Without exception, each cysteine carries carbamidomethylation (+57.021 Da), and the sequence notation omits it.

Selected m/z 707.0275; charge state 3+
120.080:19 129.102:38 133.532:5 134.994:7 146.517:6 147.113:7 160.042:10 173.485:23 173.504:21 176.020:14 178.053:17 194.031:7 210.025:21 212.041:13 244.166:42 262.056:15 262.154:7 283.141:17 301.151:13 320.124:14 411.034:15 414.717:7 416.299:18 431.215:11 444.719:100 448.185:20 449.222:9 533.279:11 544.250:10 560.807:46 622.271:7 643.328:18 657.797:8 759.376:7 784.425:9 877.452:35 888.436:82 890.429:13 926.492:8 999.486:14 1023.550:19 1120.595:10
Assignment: NQTKEPETAPPAAGPVATDPK
Reliability: 0.90
Molecular formula: C91H147N25O33 | Monoisotopic mass: 2118.0593 Da | Mass error: +0.6 ppm | Matched intensity: 26% | Bonds covered: 7 of 20 | Order taken from the database: N1-E5, P6-A9, G14-D19
Peak assignments:
| m/z | ion |
|---|---|
| 129.102 | y1-H2O |
| 147.113 | y1 |
| 244.166 | y2 |
| 301.151 | b5²⁺ |
| 560.807 | y12²⁺ |
| 784.425 | y8 |
| 926.492 | y10 |
| 999.486 | b9 |
| 1023.550 | y11 |
| 1120.595 | y12 |

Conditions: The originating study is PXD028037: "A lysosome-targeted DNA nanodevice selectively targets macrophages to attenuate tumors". organism=Mus musculus. Protease used: trypsin. The instrument was Orbitrap Fusion Lumos, and the fragmentation method was HCD.